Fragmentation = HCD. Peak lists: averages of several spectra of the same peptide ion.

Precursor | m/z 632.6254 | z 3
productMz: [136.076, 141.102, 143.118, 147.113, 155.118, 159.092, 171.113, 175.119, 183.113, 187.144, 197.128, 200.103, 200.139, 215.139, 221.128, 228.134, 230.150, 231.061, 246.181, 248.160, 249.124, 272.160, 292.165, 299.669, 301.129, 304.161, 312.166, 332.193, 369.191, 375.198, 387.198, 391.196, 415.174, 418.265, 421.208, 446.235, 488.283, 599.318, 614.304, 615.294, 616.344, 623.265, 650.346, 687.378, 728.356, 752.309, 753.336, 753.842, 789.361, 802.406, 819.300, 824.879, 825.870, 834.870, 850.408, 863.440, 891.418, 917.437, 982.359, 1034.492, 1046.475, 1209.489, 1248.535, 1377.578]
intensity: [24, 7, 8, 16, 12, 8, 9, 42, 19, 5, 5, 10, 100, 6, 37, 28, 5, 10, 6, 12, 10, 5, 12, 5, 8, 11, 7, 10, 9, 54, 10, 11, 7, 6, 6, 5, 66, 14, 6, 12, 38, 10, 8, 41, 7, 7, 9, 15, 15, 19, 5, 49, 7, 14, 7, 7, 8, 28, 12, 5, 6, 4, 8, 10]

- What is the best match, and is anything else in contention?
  {"NLYKESDEN(+0.98)DAQIAER": "almost certain, 99%"}

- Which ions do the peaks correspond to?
  200.14 = a2; 488.28 = y4; 375.20 = y3; 175.12 = y1; 687.38 = y6; 616.34 = y5; 917.44 = y8; 228.13 = b2; 136.08 = imm(Y); 802.41 = y7; 753.84 = y13^2+i; 834.87 = y14^2; 599.32 = y5-17; 292.17 = internal YK; 391.20 = b3; 304.16 = y2; 1377.58 = y12; 200.10 = internal AQ; 231.06 = internal N(+0.98)D; 753.34 = y13^2; 1248.54 = y11; 891.42 = y15^2; 825.87 = y14-18^2; 1046.48 = y9; 421.21 = internal YKE; 299.67 = y5-18^2; 1209.49 = b10

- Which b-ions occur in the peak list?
  b2, b3 and b10.

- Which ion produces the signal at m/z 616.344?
  Identity of m/z 616.344: y5 - the last 5 residues (QIAER), charge 1+.

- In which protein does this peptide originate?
  1-deoxyxylulose-5-phosphate synthase YajO (yajO, P77735), residues 238 to 253.